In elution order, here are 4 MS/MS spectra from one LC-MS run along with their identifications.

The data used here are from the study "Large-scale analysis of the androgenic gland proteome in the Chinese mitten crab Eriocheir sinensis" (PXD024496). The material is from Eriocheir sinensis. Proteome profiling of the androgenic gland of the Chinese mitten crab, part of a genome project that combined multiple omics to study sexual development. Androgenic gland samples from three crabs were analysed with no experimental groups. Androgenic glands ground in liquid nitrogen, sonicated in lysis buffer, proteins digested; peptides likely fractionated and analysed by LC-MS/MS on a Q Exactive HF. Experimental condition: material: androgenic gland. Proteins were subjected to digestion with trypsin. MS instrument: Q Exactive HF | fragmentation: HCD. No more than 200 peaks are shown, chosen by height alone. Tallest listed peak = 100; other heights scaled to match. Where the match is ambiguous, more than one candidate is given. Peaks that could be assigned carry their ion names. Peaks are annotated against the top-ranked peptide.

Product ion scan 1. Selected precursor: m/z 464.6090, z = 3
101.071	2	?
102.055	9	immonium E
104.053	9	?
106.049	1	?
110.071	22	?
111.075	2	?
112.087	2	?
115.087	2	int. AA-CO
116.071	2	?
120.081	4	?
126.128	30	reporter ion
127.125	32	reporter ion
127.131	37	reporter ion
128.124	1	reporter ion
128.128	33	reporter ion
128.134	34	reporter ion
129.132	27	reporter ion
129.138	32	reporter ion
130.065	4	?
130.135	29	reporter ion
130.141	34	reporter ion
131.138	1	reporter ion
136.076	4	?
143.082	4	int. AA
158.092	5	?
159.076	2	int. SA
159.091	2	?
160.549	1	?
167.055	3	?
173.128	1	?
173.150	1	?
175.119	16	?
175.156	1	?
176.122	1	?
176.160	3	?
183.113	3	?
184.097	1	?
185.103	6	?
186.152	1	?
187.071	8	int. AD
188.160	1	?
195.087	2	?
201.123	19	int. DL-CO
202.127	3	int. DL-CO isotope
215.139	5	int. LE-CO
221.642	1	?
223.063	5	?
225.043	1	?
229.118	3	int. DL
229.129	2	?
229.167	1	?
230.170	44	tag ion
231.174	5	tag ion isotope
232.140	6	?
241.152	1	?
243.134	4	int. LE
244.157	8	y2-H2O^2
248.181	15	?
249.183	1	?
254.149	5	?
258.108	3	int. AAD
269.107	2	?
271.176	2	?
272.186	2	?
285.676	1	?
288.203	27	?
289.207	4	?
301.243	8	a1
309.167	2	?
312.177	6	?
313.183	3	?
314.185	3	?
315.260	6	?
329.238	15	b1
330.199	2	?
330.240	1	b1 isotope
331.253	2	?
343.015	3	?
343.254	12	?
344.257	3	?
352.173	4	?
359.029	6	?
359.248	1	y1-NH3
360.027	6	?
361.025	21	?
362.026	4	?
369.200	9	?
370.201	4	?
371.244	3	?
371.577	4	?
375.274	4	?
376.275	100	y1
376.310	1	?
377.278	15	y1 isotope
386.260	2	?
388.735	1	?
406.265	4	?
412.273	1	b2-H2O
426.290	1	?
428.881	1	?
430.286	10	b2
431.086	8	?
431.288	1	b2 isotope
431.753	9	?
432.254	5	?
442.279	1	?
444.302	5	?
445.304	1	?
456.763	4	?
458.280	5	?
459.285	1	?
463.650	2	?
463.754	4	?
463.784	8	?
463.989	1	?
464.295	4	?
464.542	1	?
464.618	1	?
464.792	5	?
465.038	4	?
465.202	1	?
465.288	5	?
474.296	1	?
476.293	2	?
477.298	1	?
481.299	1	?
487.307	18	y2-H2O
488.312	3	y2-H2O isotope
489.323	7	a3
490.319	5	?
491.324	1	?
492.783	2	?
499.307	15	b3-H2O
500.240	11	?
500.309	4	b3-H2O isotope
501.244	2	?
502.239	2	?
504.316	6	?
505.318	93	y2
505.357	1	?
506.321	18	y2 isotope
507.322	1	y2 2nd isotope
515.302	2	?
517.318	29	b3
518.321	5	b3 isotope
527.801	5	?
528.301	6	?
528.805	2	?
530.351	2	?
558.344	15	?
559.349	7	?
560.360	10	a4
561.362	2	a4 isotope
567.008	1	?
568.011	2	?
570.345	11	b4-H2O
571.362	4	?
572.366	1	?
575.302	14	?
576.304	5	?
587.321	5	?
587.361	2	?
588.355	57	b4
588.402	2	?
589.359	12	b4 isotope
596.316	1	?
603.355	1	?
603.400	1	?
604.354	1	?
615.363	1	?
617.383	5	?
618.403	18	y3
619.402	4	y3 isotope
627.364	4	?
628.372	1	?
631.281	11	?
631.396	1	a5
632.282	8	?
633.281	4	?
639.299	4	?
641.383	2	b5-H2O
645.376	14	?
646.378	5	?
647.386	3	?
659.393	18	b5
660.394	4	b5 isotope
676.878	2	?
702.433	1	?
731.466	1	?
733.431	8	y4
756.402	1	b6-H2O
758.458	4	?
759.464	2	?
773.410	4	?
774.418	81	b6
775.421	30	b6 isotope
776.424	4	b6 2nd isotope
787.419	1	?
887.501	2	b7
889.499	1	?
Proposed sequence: [+229.1629]-VTSAADLEK[+229.1629]
Certainty: very high, 99%
Bonds covered: 8 of 8 | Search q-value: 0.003 | Precursor neutral mass: 1390.805 Da

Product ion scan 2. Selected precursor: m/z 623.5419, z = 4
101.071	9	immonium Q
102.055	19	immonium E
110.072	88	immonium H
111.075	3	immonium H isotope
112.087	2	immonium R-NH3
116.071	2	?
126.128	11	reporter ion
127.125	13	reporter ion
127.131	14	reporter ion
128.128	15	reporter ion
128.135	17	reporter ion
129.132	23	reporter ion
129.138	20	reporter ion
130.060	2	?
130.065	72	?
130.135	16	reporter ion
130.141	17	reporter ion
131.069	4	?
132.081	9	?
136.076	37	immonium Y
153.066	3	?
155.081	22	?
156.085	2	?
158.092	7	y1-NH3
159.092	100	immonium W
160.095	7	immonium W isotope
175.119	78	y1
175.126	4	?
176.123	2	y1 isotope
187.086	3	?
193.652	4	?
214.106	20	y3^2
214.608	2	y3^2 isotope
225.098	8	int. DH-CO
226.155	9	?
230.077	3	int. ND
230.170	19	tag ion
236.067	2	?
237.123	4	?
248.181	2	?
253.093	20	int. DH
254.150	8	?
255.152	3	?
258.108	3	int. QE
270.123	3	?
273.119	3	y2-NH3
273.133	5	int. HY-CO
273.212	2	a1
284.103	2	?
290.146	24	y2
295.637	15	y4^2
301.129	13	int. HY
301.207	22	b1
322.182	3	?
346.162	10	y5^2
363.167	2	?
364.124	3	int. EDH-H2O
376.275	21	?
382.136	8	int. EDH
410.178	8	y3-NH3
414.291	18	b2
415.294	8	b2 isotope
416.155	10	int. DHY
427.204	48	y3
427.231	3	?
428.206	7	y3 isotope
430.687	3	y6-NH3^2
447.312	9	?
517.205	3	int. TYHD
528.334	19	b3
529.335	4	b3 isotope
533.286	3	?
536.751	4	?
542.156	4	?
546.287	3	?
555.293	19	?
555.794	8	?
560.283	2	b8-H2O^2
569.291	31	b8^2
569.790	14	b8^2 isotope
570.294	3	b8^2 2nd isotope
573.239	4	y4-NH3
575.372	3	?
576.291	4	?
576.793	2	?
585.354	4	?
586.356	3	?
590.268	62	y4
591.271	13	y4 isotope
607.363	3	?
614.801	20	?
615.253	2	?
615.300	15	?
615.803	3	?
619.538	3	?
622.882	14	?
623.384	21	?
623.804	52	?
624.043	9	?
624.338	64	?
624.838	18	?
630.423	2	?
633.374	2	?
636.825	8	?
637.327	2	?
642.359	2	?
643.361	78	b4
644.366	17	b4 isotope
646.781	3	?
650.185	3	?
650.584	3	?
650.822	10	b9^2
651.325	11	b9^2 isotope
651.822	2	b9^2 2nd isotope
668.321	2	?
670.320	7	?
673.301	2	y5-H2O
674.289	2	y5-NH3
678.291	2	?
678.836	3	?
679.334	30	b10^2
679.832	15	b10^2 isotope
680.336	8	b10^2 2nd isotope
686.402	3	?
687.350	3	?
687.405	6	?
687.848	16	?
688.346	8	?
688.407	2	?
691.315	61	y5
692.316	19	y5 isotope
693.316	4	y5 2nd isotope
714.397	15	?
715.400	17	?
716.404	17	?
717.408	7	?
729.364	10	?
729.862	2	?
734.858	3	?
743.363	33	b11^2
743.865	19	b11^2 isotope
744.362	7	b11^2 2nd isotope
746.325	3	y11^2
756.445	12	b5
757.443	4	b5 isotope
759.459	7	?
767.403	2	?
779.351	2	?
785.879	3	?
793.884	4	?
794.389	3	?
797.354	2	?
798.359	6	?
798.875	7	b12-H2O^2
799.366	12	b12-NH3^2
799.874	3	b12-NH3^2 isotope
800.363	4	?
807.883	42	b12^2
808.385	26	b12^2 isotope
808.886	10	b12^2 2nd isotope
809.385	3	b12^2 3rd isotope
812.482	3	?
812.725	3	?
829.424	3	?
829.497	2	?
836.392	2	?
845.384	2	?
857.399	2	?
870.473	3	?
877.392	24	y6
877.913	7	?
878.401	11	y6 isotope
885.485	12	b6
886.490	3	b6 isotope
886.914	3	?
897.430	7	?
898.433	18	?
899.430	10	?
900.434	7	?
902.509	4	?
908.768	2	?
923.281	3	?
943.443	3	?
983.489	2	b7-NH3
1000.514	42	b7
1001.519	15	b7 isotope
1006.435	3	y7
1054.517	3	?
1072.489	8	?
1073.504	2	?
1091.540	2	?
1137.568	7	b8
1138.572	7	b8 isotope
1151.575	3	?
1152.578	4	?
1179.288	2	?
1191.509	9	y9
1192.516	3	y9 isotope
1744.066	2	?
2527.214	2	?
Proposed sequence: [+229.1629]-AINDLEDHYGQEWTYHDR
Certainty: very high, 99%
Bonds covered: 17 of 17 | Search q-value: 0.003 | Precursor neutral mass: 2490.138 Da

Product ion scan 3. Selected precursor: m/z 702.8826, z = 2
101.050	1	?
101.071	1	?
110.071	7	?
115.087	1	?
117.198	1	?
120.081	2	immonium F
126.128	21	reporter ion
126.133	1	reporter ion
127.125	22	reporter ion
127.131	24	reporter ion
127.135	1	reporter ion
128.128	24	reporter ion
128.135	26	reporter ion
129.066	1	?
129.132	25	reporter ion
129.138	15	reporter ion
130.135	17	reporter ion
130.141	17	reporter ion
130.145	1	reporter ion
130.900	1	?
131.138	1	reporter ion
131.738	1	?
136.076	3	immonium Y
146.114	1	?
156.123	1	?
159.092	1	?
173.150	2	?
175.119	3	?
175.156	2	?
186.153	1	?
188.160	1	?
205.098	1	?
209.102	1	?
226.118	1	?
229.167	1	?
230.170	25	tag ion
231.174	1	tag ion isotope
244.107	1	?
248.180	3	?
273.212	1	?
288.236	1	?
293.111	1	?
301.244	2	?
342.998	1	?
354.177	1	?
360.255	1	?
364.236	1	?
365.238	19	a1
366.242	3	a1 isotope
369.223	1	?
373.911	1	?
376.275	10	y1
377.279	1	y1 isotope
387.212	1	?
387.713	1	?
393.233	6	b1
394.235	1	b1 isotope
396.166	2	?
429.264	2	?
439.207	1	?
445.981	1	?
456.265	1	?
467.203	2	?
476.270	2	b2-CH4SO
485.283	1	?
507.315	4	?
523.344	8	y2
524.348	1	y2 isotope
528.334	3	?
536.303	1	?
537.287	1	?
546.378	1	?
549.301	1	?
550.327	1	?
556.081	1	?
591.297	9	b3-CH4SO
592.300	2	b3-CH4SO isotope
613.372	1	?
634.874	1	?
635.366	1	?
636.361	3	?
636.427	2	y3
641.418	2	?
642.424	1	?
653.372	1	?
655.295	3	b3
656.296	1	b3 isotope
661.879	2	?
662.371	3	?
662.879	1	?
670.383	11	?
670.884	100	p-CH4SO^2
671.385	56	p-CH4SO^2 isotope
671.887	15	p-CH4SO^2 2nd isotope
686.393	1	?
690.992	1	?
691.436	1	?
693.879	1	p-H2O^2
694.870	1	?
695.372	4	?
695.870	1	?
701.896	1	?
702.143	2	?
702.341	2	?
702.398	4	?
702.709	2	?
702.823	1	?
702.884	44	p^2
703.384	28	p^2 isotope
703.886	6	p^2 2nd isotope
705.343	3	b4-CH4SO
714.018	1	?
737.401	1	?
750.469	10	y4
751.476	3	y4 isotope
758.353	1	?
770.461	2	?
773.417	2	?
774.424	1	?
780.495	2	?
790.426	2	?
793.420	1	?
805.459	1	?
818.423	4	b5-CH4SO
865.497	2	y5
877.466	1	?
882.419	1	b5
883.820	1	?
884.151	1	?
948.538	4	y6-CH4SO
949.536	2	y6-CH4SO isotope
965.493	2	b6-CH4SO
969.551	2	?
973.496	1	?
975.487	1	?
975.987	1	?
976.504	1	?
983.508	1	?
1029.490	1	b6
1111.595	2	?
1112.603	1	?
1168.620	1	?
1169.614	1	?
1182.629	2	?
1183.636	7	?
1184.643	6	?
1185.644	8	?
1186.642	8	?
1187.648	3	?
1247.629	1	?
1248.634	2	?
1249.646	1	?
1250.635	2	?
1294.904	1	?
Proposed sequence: [+229.1629]-YM[+15.9949]DNIFK[+229.1629]
Certainty: very high, 99%
Bonds covered: 6 of 6 | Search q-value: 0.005 | Precursor neutral mass: 1403.751 Da

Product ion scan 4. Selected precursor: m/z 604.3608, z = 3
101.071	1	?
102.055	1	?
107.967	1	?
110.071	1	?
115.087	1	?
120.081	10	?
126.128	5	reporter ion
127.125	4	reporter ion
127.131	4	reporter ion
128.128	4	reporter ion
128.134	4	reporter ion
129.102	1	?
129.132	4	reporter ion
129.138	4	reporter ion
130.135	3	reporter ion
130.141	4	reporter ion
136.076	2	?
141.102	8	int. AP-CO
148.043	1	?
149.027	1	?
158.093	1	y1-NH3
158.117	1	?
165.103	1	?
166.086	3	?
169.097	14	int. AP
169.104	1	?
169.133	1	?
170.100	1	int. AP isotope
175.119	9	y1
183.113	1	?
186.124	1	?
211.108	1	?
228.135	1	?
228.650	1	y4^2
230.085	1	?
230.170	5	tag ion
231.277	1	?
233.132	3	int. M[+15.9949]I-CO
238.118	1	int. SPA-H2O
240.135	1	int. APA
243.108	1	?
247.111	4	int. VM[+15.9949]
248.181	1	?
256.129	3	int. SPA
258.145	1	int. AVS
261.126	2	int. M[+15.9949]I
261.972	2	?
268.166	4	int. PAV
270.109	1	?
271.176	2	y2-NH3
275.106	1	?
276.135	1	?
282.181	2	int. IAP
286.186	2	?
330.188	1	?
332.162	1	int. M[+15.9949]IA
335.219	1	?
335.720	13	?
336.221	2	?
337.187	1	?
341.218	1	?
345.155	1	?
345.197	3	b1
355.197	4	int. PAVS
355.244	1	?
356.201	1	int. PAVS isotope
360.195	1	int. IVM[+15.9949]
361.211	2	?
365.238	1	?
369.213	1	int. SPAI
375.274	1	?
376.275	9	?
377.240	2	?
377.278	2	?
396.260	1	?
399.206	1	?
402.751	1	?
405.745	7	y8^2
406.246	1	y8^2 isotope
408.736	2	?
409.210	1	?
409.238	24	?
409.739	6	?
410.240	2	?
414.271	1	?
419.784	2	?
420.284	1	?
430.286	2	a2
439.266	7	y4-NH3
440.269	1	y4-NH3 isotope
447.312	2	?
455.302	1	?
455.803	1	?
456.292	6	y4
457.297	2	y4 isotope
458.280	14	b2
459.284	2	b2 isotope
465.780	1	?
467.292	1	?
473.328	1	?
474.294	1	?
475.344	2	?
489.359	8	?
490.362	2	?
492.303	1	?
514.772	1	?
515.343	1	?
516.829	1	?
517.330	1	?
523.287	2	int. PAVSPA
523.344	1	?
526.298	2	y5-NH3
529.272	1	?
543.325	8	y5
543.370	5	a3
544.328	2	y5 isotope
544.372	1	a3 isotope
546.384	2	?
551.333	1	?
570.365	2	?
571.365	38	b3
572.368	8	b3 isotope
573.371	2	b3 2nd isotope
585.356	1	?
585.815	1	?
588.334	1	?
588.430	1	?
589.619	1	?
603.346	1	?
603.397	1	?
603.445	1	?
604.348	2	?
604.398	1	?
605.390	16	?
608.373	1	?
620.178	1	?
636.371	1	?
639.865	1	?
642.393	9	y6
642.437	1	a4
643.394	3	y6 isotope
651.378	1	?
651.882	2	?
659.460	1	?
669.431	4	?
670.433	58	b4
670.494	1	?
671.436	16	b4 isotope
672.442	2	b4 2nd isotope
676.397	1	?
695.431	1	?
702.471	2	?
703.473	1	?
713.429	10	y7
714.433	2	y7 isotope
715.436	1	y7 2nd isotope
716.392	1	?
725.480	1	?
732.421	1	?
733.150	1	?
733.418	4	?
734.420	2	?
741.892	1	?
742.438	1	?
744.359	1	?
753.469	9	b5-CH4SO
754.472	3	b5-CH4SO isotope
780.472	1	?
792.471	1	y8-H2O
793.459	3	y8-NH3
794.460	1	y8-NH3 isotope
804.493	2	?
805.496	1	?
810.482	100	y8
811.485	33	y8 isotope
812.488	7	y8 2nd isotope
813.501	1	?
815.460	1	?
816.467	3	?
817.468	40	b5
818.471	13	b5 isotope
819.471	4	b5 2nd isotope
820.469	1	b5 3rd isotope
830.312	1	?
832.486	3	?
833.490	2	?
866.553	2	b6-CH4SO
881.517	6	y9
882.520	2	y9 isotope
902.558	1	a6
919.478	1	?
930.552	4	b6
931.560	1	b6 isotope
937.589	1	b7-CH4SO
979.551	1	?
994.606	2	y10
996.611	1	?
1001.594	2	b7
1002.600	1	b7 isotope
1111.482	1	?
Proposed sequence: [+229.1629]-DLIVM[+15.9949]IAPAVSPAIR
Certainty: very high, 99%
Bonds covered: 12 of 14 | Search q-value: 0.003 | Precursor neutral mass: 1810.061 Da